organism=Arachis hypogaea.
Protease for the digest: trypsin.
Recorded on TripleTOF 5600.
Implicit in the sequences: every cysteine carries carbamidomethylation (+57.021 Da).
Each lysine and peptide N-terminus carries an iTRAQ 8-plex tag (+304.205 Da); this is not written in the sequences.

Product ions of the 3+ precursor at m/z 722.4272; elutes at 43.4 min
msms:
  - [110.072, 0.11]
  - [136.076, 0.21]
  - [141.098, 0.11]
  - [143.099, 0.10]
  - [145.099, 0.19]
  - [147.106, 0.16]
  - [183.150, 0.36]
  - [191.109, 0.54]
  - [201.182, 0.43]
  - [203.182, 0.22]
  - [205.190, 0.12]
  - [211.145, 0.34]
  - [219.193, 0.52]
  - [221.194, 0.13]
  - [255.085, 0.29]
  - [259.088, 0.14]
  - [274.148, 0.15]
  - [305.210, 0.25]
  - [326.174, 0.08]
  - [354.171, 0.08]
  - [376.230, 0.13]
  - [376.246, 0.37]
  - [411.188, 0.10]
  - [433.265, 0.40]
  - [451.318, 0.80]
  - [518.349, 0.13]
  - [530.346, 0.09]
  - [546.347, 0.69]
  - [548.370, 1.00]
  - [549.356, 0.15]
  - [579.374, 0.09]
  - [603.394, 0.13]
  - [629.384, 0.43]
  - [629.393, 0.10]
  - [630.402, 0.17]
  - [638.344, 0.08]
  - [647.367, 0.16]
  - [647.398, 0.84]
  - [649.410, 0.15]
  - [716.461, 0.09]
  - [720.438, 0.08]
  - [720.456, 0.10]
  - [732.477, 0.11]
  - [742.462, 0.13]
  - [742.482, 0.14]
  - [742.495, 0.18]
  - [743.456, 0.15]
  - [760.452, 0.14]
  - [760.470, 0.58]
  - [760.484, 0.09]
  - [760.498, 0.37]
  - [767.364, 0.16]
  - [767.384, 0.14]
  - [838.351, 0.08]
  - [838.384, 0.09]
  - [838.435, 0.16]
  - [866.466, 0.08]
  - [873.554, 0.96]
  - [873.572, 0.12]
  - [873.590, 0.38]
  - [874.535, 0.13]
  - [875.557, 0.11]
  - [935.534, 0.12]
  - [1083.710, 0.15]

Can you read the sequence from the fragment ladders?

With m/z 722.4272 and charge 3+, the precursor has a neutral mass of 2164.260 Da.

y ions, from the C-terminus, starting at water plus a proton (19.018):
y1 451.318: +432.300 = K(+304.21)
y2 548.370: +97.052 = P
y3 649.410: +101.040 = T
y4 720.456: +71.046 = A
y6 935.534: +215.078 = a gap, perhaps N + T, or Q + S
From the last y ion to the intact peptide (MH+): 1229.73 = residues left unassigned

In the b series, reading runs from the N-terminus and begins at a proton (1.007):
b1 376.246: +375.239 = A with the terminal +304.21
b2 433.265: +57.019 = G
b3 546.347: +113.082 = L/I
b4 647.398: +101.051 = T
b5 760.484: +113.086 = L/I
b6 873.572: +113.088 = L/I
b8 1083.710: +210.138 = a gap, perhaps L/I + P

From b 1083.710, y 935.534 and the neutral mass: 147.03 = F

These singly charged ions give only part of the sequence: AGLTLL{210.138}F{215.078}ATPK. L is written for L/I.

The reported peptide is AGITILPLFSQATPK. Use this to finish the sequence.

210.138 Da is PL, whose residues add up to 210.137.
215.078 Da is SQ, whose residues add up to 215.091.
Whole peptide: calculated 2164.308 Da, measured 2164.260.

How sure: 90%
Marked peaks: 305.210 -> cleaved tag, 376.246 -> b1+, 433.265 -> b2+, 451.318 -> y1+, 518.349 -> a3+, 546.347 -> b3+, 548.370 -> y2+, 629.393 -> b4-H2O+, 647.398 -> b4+, 649.410 -> y3+, 720.456 -> y4+, 742.482 -> b5-H2O+, 760.484 -> b5+, 873.572 -> b6+, 935.534 -> y6+, 1083.710 -> b8+